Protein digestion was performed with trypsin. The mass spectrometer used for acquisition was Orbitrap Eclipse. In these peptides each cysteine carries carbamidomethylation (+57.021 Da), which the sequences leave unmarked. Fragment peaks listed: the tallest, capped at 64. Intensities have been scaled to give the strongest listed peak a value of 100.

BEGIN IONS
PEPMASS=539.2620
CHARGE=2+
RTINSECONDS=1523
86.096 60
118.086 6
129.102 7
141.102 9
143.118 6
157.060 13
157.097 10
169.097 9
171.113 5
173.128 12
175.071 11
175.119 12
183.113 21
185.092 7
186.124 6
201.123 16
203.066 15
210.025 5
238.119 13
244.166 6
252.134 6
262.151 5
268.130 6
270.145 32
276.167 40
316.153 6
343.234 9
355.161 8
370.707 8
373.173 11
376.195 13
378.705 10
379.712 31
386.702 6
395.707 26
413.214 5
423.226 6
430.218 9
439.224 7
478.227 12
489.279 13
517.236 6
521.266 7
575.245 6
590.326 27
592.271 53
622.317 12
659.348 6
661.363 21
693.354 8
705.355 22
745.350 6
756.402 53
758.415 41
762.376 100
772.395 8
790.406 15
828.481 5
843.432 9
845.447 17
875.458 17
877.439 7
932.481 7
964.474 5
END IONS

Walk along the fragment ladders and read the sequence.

The uncharged mass of the precursor at m/z 539.2620 (2+) is 1076.509 Da.

Take water plus a proton (19.018) as the start and read the y series from the C-terminus:
y1 175.119: +156.101 = R
y2 276.167: +101.048 = T
y4 478.227: +202.060 = a gap consistent with A + M, or D + S
y5 592.271: +114.044 = N
y6 705.355: +113.084 = L/I
y7 762.376: +57.021 = G
y8 875.458: +113.082 = L/I
Subtract the last y ion from the whole peptide (MH+): 202.06 = a gap consistent with A + M, or D + S

b series, N-terminal residue first, counted from a proton (1.007):
b2 203.066: +202.059 = a gap consistent with A + M, or D + S
b3 316.153: +113.087 = L/I
b4 373.173: +57.020 = G

These steps get as far as <gap 202.059>LGLN<gap 202.060>TR, leaving the gaps open. Any L could be I.

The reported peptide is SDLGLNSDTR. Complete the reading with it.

- SD: calculated 202.059, observed 202.059
- SD: calculated 202.059, observed 202.060
Peptide mass: 1076.510 Da (calculated).

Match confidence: 99%
Peak labels: 86.096 = imm L/I; 175.071 = a2; 175.119 = y1; 203.066 = b2; 276.167 = y2; 316.153 = b3; 355.161 = b4-H2O; 373.173 = b4; 478.227 = y4; 575.245 = y5-NH3; 592.271 = y5; 705.355 = y6; 745.350 = y7-NH3; 762.376 = y7; 875.458 = y8